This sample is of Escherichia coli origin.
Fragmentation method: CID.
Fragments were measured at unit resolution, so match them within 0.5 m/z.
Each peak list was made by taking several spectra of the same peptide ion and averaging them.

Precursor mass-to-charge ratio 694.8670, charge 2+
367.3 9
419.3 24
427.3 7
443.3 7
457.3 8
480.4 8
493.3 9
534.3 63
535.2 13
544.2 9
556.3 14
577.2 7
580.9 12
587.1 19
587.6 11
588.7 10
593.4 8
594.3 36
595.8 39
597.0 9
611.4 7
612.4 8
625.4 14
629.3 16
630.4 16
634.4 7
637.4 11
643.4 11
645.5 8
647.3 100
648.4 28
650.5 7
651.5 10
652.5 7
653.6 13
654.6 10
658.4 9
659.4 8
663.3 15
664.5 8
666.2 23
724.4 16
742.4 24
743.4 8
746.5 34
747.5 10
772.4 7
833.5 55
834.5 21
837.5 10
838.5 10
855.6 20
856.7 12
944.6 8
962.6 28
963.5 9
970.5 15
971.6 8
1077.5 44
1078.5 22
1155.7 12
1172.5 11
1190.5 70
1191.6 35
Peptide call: VVIDESVIDGQSK
Probability correct: 0.99
Next best: none in contention
PTMs: none; Monoisotopic mass: 1387.7195 Da; Bond coverage: 10 of 12; Source protein: ATP-dependent Clp protease ATP-binding subunit ClpX (clpX, P0A6H1); Position in protein: 396-408
Assignments:
mz,ion
419.3,y4
534.3,y5
647.3,y6
746.5,y7
833.5,y8
962.6,y9
1077.5,y10
1190.5,y11
595.8,y11++
645.5,y12++
427.3,b4
556.3,b5
643.4,b6
742.4,b7
855.6,b8
970.5,b9
1155.7,b11
629.3,y6-H2O
944.6,y9-H2O
625.4,b6-H2O
724.4,b7-H2O
837.5,b8-H2O
535.2,y5 M+1
648.4,y6 M+1
743.4,b7 M+1
747.5,y7 M+1
834.5,y8 M+1
856.7,b8 M+1
963.5,y9 M+1
971.6,b9 M+1
1078.5,y10 M+1
1191.6,y11 M+1